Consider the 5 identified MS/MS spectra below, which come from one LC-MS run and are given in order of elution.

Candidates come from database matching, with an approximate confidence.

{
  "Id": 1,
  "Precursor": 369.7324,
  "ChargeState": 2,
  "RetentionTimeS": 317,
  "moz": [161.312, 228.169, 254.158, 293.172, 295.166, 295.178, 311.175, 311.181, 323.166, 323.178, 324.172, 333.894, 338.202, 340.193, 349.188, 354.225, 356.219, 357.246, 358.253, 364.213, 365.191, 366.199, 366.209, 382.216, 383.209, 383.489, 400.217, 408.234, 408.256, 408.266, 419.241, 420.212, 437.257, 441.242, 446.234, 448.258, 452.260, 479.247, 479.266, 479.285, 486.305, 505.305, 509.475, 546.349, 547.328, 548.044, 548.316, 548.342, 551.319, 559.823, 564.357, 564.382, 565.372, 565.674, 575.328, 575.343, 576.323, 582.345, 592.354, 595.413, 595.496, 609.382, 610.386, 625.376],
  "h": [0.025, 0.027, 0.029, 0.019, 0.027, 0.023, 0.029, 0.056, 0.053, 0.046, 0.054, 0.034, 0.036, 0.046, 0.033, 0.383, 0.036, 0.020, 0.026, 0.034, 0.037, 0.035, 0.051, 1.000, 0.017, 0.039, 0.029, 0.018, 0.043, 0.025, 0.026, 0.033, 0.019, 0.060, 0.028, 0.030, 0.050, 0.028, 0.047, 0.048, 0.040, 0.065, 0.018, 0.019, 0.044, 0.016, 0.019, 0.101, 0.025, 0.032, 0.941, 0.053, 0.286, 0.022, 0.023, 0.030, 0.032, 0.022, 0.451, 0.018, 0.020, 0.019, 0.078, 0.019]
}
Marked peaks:
mz,ion
357.246,y3 +PIK
582.345,y6 +PGA
254.158,b2 +RP
311.181,b3 +G
382.216,b4 +A
479.266,b5 +P
592.354,b6 +I
293.172,b3-H2O
364.213,b4-H2O
365.191,b4-NH3
575.328,b6-NH3
564.357,a6
323.166,internal-PGAP
Rank 1: RPGAPIK
How sure: 0.90
Other possibilities: nothing close
Molecular formula: C33H59N11O8
Precursor mass error: -6.2 ppm
Backbone bonds with an ion: 6 of 6
Order not fixed by the main ion series: none

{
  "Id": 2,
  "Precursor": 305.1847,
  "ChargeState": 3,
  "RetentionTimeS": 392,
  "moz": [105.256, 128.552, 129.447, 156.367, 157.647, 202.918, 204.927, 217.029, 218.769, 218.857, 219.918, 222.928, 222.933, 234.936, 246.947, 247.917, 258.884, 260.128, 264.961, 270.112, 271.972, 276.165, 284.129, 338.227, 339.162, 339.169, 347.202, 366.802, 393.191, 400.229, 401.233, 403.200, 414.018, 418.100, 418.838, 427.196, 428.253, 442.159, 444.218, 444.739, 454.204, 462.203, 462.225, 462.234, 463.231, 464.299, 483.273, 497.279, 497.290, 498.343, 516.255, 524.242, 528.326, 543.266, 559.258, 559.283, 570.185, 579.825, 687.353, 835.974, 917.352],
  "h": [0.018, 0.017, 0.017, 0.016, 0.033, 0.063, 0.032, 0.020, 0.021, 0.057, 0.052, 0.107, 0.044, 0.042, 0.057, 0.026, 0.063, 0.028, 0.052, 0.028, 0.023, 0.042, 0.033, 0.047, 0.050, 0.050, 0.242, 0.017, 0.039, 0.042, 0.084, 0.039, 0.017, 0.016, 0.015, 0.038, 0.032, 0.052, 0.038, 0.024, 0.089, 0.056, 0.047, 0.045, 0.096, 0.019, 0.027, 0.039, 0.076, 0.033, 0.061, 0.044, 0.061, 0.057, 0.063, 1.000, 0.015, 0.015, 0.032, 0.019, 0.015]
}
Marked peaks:
mz,ion
276.165,y2 +TR
347.202,y3 +A
462.234,y4 +D
559.283,y5 +P
444.218,y4-H2O
Rank 1: IIKPDATR
How sure: 0.95
Other possibilities: nothing close
Molecular formula: C40H72N12O12
Precursor mass error: -7.6 ppm
Backbone bonds with an ion: 4 of 7
Source protein: Nucleoside diphosphate kinase (ndk, Q9A7M2)
Order not fixed by the main ion series: I1-K3, T7-R8

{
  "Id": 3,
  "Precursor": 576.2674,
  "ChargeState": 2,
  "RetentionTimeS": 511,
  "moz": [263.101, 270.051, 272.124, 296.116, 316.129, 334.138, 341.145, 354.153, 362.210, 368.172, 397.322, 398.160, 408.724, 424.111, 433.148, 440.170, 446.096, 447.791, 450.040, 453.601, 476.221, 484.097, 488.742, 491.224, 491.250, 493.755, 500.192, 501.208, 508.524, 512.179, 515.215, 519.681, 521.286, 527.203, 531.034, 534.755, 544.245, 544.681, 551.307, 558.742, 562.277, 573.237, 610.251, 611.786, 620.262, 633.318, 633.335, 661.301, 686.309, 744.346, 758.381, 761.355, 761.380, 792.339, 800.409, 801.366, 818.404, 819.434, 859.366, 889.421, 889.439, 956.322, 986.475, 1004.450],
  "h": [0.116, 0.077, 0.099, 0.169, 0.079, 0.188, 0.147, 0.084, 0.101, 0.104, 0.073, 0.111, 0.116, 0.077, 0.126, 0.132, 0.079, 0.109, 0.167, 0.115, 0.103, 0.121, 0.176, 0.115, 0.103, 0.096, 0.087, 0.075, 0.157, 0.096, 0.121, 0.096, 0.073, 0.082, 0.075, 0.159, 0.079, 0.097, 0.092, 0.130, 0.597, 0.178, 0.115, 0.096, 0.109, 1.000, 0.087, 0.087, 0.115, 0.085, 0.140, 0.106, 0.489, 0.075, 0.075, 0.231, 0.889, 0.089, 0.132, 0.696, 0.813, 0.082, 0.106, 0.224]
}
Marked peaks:
mz,ion
362.210,y4
491.250,y5 +E
562.277,y6 +A
633.318,y7 +A
761.380,y8 +Q
818.404,y9 +G
889.439,y10 +A
1004.450,y11 +D
263.101,b2 +FD
334.138,b3 +A
661.301,b7
744.346,y8-NH3
801.366,y9-NH3
316.129,b3-H2O
501.208,b5-H2O
573.237,b6-NH3
272.124,internal-AAE
Rank 1: FDAGQAAETGGK
How sure: 0.99
Other possibilities: nothing close
Molecular formula: C48H74N14O19
Precursor mass error: -4.5 ppm
Backbone bonds with an ion: 8 of 11
Source protein: Peptidase, M16 family (CC_2578, Q9A579)
Order not fixed by the main ion series: T9-K12

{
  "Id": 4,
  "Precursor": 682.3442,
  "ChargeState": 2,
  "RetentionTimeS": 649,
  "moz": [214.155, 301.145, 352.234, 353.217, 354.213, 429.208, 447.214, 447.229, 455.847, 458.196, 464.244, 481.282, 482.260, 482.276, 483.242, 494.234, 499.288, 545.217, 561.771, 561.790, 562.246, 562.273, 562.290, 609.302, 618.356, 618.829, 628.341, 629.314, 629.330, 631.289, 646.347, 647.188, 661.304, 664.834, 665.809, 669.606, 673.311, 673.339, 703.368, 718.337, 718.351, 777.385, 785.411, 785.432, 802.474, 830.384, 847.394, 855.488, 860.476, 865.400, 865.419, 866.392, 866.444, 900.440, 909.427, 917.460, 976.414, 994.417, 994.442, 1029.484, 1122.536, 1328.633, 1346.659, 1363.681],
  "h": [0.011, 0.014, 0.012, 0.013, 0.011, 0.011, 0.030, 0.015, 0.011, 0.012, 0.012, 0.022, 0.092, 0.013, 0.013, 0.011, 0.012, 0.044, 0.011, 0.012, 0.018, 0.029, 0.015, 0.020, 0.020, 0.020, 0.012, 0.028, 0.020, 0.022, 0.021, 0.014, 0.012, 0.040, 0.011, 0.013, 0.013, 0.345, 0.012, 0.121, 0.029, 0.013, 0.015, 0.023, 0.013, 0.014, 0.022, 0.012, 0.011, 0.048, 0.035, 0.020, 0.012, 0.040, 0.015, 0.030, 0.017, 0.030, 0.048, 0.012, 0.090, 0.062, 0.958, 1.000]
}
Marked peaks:
mz,ion
447.214,y4
562.246,y5 +D
661.304,y6 +V
718.337,y7 +G
865.400,y8 +F
994.442,y9 +E
1122.536,y10 +K
561.771,y10^2+
499.288,b4
646.347,b5 +F
703.368,b6 +G
917.460,b8 +VD
609.302,b11^2+ +ENG
301.145,y3-NH3
429.208,y4-H2O
545.217,y5-NH3
847.394,y8-H2O
976.414,y9-H2O
352.234,b3-H2O
353.217,b3-NH3
481.282,b4-H2O
482.260,b4-NH3
628.341,b5-H2O
629.330,b5-NH3
785.411,b7-NH3
900.440,b8-NH3
1029.484,b9-NH3
214.155,a2
618.356,a5
673.339,precursor-H2O^2+
1363.681,precursor
Rank 1: QLKEFGVDENGK
How sure: 0.99
Other possibilities: nothing close
Molecular formula: C59H94N16O21
Precursor mass error: -3.0 ppm
Backbone bonds with an ion: 8 of 11
Order not fixed by the main ion series: Q1-L2, E9-G11

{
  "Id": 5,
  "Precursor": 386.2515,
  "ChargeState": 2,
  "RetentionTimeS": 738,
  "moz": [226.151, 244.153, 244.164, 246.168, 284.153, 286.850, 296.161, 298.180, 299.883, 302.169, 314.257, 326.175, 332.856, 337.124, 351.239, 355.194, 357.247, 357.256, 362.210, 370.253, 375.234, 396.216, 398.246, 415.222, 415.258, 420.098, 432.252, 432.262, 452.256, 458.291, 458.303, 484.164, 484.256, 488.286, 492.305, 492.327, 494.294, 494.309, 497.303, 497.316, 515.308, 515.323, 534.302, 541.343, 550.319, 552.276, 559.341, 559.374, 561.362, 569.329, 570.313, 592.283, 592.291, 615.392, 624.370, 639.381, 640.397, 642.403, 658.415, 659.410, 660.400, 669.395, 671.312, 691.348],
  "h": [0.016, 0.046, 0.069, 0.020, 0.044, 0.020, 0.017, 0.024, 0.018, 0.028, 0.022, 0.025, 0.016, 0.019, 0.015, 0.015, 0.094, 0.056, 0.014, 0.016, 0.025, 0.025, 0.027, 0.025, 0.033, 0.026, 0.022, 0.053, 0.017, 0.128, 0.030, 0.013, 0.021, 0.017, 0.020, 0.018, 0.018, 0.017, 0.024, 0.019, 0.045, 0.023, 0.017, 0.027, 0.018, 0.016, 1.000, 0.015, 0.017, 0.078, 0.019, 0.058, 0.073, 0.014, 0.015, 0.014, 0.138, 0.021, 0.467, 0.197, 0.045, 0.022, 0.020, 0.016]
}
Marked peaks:
mz,ion
244.164,y2 +PK
357.247,y3 +L
458.303,y4 +T
559.341,y5 +T
658.415,y6 +V
415.258,b4
541.343,y5-H2O
640.397,y6-H2O
302.169,internal-VTT
Rank 1: IVTTLPK
How sure: 0.98
Other possibilities: nothing close
Molecular formula: C36H66N8O10
Precursor mass error: -2.3 ppm
Backbone bonds with an ion: 5 of 6
Source protein: Large ribosomal subunit protein bL17 (rplQ, Q9A8S8)
Order not fixed by the main ion series: P6-K7

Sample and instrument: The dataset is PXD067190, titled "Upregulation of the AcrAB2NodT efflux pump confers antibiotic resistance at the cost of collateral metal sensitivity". Biological source: Caulobacter vibrioides. Exponential cultures treated 1 h with 190 µM CuSO4, fixed in paraformaldehyde, lysed by cell disruption with SDS; FASP digestion; nanoElute C18 nano-LC on timsTOF Pro with PASEF acquisition. Sample conditions: material: whole cells (total protein fraction). Enzymatic digestion was performed using trypsin. Instrument for these spectra: timsTOF Pro.